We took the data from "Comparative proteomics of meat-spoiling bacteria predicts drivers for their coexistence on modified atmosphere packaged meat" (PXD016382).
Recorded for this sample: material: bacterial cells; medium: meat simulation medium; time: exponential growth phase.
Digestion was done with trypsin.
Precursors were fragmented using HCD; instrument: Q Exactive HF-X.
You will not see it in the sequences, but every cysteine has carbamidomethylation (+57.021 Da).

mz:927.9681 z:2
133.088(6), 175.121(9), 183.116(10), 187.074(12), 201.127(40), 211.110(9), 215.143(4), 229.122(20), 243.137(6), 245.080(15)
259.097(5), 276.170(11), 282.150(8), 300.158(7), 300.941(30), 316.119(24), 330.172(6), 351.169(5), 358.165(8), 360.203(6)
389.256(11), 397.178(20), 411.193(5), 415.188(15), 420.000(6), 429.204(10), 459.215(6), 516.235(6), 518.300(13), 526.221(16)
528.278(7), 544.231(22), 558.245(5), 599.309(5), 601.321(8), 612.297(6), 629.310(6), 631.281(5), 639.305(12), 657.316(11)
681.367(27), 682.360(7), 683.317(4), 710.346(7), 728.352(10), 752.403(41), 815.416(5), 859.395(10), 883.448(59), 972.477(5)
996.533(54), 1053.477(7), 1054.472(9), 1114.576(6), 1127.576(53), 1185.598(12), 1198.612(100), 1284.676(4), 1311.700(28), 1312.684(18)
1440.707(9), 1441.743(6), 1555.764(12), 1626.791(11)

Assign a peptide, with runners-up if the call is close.
EVADEIAMLMAYEITR, 99%

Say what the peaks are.
y1 at 175.121, int(AD) at 187.074, a2 at 201.127, b2-H2O at 211.110, int(IT) at 215.143, b2 at 229.122, int(EI) at 243.137, int(DE) at 245.080, y2 at 276.170, b3-H2O at 282.150, b3 at 300.158, int(ADE) at 316.119, int(DEI) at 358.165, y3 at 389.256, b4-H2O at 397.178, b4 at 415.188, int(ADEI) at 429.204, a5 at 516.235, y4 at 518.300, b5-H2O at 526.221, b5 at 544.231, b6-H2O at 639.305, b6 at 657.316, y5 at 681.367, b7-H2O at 710.346, b7 at 728.352, y6 at 752.403, b8 at 859.395, y7 at 883.448, b9 at 972.477, y8 at 996.533, y9 at 1127.576, y10 at 1198.612, y11 at 1311.700, y13 at 1555.764, y14 at 1626.791